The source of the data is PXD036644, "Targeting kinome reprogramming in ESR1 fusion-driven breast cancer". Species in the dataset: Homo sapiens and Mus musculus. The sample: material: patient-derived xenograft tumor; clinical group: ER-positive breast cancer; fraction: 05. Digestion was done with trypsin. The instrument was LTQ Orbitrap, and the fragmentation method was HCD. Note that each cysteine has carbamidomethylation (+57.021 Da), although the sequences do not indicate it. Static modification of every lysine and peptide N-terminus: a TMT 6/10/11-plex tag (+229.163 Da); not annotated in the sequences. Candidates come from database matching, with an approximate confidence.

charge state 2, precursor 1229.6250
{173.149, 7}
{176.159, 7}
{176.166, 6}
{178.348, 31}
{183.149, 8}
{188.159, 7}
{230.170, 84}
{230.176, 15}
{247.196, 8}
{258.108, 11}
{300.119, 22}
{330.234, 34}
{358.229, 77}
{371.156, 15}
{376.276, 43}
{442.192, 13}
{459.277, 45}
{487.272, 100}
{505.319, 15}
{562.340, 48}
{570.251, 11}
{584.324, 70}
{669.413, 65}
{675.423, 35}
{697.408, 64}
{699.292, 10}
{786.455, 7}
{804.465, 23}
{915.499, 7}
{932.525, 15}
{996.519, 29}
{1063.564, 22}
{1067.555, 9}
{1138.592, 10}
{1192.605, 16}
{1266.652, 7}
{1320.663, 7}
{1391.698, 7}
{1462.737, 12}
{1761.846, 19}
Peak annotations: y1 +K (376.28) | y2 +E (505.32) | y3 +G (562.34) | y4 +L (675.42) | y5 +E (804.47) | y6 +Q (932.53) | y7 +M (1063.56) | y8 +E (1192.61) | y9 +Q (1320.66) | y10 +A (1391.70) | y11 +A (1462.74) | y14 +PSD (1761.85) | b1 +Q (358.23) | b2 +E (487.27) | b3 +P (584.32) | b4 +I (697.41) | b7 +PSD (996.52) | b8 +A (1067.56) | b9 +A (1138.59) | b10 +Q (1266.65) | y5-H2O (786.46) | y6-NH3 (915.50) | a1 (330.23) | a2 (459.28) | a4 (669.41) | internal QE (258.11) | internal PSD (300.12) | internal PSDA (371.16) | internal PSDAA (442.19) | internal PSDAAQ (570.25) | cleaved tag (230.17)
Assignment: QEPIPSDAAQEMQELGEK
Certainty: confident
Mods: only the fixed ones; Molecular formula: C99[13C]8H174N24[15N]2O37S; Neutral mass: 2457.235 Da; Order not fixed by the main ion series: P5-D7